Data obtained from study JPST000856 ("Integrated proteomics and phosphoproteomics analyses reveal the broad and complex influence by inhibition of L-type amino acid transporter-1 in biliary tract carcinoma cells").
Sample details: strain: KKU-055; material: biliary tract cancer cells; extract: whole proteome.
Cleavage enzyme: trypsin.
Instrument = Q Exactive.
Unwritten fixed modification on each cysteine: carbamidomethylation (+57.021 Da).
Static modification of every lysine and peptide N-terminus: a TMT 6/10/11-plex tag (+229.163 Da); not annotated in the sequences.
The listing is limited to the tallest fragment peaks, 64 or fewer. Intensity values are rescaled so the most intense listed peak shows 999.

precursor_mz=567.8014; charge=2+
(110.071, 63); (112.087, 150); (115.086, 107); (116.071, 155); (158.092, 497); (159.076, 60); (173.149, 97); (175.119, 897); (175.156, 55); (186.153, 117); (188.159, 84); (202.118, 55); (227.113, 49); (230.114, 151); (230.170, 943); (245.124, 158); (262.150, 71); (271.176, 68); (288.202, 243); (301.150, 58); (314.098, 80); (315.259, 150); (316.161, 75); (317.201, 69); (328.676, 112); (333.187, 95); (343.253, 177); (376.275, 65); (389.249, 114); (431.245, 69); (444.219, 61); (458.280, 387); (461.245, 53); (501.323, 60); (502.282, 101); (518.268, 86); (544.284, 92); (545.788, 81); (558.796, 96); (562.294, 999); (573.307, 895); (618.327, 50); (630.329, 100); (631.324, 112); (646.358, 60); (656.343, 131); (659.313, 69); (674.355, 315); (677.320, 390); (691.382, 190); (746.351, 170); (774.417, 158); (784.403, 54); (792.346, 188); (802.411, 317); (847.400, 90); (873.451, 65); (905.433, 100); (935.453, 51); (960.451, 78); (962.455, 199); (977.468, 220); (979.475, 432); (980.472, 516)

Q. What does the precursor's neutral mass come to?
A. Evaluating 2 × (m/z − 1.00728) gives 1133.588 Da.

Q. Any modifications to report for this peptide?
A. None.

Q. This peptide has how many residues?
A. It has 8 residues.

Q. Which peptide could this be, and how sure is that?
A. LDDTQASR
Confidence: confident, 99%

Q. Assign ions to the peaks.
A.
- imm R-NH3, 112.087
- y1-NH3+, 158.092
- AS internal, 159.076
- y1+, 175.119
- TQ-CO internal, 202.118
- TQ internal, 230.114
- whole tag, 230.170
- y2-NH3+, 245.124
- y2+, 262.150
- TQA internal, 301.150
- a1+, 315.259
- y3-NH3+, 316.161
- y3+, 333.187
- b1+, 343.253
- y4-NH3+, 444.219
- b2+, 458.280
- y4+, 461.245
- y5-H2O+, 544.284
- precursor-H2O++, 558.796
- y5+, 562.294
- b3+, 573.307
- a4+, 646.358
- b4-H2O+, 656.343
- y6-H2O+, 659.313
- b4+, 674.355
- y6+, 677.320
- a5+, 774.417
- b5-H2O+, 784.403
- y7+, 792.346
- b5+, 802.411
- b6+, 873.451

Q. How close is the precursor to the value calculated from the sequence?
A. Theory gives m/z 567.8013; the error is then +0.3 ppm.

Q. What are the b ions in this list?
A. b1, b2, b3, b4, b5 and b6.

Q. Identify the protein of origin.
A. THO complex subunit 1 (THOC1, Q96FV9), residues 276 to 283.

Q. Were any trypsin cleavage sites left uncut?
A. The peptide contains none.